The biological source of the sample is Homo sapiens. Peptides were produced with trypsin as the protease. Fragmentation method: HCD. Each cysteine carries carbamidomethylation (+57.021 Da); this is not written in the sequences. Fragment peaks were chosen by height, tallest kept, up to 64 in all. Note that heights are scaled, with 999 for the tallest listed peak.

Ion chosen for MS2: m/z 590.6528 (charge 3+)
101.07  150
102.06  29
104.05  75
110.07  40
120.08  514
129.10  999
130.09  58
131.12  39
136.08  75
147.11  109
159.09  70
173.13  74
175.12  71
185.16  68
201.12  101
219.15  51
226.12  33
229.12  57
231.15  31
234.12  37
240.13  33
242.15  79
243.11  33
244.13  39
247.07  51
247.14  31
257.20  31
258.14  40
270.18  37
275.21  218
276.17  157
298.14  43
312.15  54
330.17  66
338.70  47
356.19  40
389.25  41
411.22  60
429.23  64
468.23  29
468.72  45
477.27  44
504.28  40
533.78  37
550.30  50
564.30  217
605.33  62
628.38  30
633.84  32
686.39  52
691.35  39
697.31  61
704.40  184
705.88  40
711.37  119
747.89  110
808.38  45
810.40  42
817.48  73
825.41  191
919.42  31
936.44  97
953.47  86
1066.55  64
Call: FKLDTVLQNFSSDKK, secure
Mass error: +0.4 ppm; Bonds covered: 12 of 14; Protein: Nebulin (NEB, P20929); Residues: 407-421
Annotated peaks:
147.11,y1
275.21,y2
477.27,y4
564.30,y5
711.37,y6
356.19,y6++
825.41,y7
953.47,y8
1066.55,y9
533.78,y9++
633.84,y11++
691.35,y12++
747.89,y13++
276.17,b2
389.25,b3
504.28,b4
605.33,b5
704.40,b6
817.48,b7
129.10,y1-H2O
130.09,y1-NH3
257.20,y2-H2O
808.38,y7-NH3
936.44,y8-NH3
468.23,y8-H2O++
468.72,y8-NH3++
244.13,b4-NH3++
686.39,b6-H2O
173.13,TV-CO internal
201.12,TV internal
229.12,LD internal
242.15,LQ internal
243.11,QN internal
312.15,LDT-H2O internal
330.17,LDT internal
429.23,LDTV internal
101.07,Q immonium
120.08,F immonium